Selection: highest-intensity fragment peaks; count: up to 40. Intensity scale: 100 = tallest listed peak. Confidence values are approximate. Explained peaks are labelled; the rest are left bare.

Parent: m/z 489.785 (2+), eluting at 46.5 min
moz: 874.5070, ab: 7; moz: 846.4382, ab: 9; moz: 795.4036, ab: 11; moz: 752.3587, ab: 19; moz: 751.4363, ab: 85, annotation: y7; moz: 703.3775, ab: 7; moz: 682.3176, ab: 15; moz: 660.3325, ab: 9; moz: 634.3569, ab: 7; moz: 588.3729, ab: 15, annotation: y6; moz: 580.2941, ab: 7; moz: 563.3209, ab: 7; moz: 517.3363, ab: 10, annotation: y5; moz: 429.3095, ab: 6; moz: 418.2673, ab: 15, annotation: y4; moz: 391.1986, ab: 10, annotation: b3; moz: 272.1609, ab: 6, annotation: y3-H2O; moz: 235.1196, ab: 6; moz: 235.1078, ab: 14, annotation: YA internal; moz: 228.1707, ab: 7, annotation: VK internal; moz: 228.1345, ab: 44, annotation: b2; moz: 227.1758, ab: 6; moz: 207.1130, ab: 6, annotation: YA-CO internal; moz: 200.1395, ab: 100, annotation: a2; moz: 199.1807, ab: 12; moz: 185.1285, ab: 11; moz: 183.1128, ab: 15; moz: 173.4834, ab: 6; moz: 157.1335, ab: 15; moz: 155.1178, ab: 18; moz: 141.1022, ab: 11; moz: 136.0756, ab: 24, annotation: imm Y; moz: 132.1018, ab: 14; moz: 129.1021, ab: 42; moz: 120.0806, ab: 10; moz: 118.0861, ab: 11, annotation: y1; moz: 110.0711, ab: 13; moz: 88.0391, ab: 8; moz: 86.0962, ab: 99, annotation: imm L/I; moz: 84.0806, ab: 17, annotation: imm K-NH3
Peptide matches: {"NIYAVKTAV": "99%"}
Chemical formula: C45H75N11O13; Theoretical neutral mass: 977.5546 Da; Intensity explained: 61%; Bond coverage: 5 of 8; Protein: Pre-B-cell leukemia transcription factor 2 (PBX2, P40425); Protein positions: 314-322; Species: Homo sapiens; Observed mass: 977.555 Da; Stretches of unproven order: N1-I2, K6-A8

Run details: The sample was obtained from Homo sapiens. Sample conditions: run type: fraction series; strain: SK-N-MC expressing HLA-A*02:01; material: cells; health: Ewing sarcoma; treatment: interferon gamma; dose: 100 IU/mL; time: 24 h; extract: HLA class I peptides (bb7.2 immunoprecipitation); fraction: 5. Prep note: protease digestion skipped. The instrument was Orbitrap Fusion, and the fragmentation method was HCD.